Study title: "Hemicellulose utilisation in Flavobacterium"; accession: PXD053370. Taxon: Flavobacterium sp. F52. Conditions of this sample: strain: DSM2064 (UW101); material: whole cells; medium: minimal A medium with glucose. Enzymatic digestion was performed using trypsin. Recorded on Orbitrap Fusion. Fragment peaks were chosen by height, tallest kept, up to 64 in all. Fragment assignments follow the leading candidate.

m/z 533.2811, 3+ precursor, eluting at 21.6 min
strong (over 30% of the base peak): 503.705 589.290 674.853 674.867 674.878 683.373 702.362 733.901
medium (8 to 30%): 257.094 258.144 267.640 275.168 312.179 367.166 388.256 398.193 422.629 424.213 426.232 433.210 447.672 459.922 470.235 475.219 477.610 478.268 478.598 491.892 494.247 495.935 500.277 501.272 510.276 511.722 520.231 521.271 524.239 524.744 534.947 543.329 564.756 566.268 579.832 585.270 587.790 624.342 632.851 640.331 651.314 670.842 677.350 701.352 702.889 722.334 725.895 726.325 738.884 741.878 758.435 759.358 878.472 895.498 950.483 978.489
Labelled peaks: y2-NH3 = 258.144 | y2 = 275.168 | y3 = 388.256 | y10-NH3++ = 624.342 | y10++ = 632.851 | y11-NH3++ = 674.867 | y11++ = 683.373 | y12++ = 733.901 | y6 = 758.435 | y7-NH3 = 878.472 | y7 = 895.498
First choice: MTTQQLHEQILQK
P(correct): 99%
Mods: none
Molecular formula: C68H116N20O22S
Precursor mass error: -4.9 ppm
Bond coverage: 7 of 12
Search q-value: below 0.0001
From protein: Orotidine 5'-phosphate decarboxylase (pyrF, A0AAC9GGG7)
Position in protein: 1-13
Measured neutral mass: 1596.821 Da